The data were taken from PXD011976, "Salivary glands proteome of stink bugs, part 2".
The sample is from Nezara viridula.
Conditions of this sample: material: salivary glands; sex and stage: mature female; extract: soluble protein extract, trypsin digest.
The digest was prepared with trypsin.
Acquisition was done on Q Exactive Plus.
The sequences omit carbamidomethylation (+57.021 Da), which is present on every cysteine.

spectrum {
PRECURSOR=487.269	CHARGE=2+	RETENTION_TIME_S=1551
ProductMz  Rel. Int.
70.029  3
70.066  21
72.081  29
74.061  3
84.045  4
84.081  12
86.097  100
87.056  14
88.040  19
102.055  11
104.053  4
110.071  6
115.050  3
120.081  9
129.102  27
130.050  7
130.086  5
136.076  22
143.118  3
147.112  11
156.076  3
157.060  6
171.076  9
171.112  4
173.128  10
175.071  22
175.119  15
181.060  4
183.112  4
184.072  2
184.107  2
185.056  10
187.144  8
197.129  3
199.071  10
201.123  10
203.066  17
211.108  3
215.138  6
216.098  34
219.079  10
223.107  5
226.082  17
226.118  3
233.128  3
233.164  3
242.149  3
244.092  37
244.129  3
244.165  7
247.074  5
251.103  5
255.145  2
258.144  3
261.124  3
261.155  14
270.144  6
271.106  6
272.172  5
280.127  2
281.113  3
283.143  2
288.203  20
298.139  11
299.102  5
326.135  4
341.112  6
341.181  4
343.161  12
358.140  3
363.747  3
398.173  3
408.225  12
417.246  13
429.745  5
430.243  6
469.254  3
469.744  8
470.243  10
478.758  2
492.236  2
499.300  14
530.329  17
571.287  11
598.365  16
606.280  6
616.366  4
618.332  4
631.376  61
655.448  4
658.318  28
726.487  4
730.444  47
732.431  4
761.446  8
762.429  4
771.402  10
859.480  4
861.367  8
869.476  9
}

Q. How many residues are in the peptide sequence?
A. It has 8 residues.

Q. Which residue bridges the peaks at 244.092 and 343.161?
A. A residue mass of 99.068, that of valine (V), matches the observed gap of 99.069.

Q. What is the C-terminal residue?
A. Arginine (R)

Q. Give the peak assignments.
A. 175.119 = y_1 +R, 288.203 = y_2 +L, 417.246 = y_3 +E, 530.329 = y_4 +I, 631.376 = y_5 +T, 730.444 = y_6 +V, 859.480 = y_7 +E, 430.243 = y_7(2+), 244.092 = b_2 +NE, 343.161 = b_3 +V, 226.082 = b_2-H2O, 326.135 = b_3-NH3, 87.056 = a_1, 216.098 = a_2, 478.758 = p-NH3(2+), 173.128 = internal VT-CO, 183.112 = internal VT-H2O, 187.144 = internal TI-CO, 197.129 = internal TI-H2O, 201.123 = internal VT, 215.138 = internal TI, 72.081 = imm(V), 74.061 = imm(T), 84.045 = imm(E-H2O), 86.097 = imm(L/I), 102.055 = imm(E)

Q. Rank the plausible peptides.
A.
#1 NEVTIELR | 99%
Probable co-eluting peptide: DSLSYFNK, charge 2, m/z 487.24; its peaks: 147.112 = y_1, 203.066 = b_2, 261.155 = y_2, 408.225 = y_3, 571.287 = y_4, 658.318 = y_5, 771.402 = y_6